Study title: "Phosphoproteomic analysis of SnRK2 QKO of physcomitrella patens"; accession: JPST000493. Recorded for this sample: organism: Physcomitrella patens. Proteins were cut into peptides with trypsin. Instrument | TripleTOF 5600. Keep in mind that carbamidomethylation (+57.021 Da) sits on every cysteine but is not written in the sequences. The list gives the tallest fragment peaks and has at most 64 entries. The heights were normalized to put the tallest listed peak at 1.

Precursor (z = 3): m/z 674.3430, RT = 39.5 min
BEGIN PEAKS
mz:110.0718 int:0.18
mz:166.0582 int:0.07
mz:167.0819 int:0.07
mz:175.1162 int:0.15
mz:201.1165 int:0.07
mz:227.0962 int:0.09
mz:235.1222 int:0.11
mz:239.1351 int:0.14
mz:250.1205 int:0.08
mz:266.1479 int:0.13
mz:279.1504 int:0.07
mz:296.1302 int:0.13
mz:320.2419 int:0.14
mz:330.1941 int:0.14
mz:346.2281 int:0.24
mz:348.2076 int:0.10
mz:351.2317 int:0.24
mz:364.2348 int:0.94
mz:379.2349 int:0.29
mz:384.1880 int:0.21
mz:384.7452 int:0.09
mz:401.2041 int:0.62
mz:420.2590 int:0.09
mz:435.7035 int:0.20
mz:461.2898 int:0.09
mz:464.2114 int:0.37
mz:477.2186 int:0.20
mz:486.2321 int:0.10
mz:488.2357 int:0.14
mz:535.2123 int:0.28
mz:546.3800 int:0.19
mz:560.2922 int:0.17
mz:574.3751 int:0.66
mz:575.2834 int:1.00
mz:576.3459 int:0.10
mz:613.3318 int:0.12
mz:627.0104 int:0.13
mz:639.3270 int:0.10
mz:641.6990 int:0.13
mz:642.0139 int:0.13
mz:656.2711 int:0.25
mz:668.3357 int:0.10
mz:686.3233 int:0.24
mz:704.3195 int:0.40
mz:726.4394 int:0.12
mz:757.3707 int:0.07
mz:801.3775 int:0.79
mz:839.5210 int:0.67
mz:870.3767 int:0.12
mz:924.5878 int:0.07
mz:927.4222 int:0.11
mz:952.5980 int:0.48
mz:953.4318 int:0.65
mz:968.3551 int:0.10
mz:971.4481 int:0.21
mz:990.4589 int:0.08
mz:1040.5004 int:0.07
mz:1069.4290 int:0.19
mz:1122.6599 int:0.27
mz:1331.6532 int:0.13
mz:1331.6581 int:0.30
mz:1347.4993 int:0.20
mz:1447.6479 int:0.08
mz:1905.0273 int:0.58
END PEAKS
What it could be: {"LIHPIPPAITS[Phospho]PESSPER": "50%", "LIHPLPPAITS[Phospho]PESSPER": "50%"}
Measured neutral mass: 2020.007 Da
Annotation under the best match: 110.07 imm H, 175.12 y1, 266.15 internal PPA, 346.23 b3-H2O, 364.23 b3, 379.23 internal IPPA, 384.19 y3-NH3, 384.75 b7++, 420.26 b8++, 435.70 y8-H3PO4++, 461.29 b4, 486.23 y9-H3PO4++, 535.21 y9++, 546.38 a5, 574.38 b5, 575.28 y5, 668.34 prec-H2O+++, 686.32 y6-H2O, 704.32 y6, 801.38 y7, 839.52 b8, 952.60 b9, 968.36 y8, 971.45 y9-H3PO4, 1069.43 y9, 1122.66 b11-H3PO4, 1447.65 y13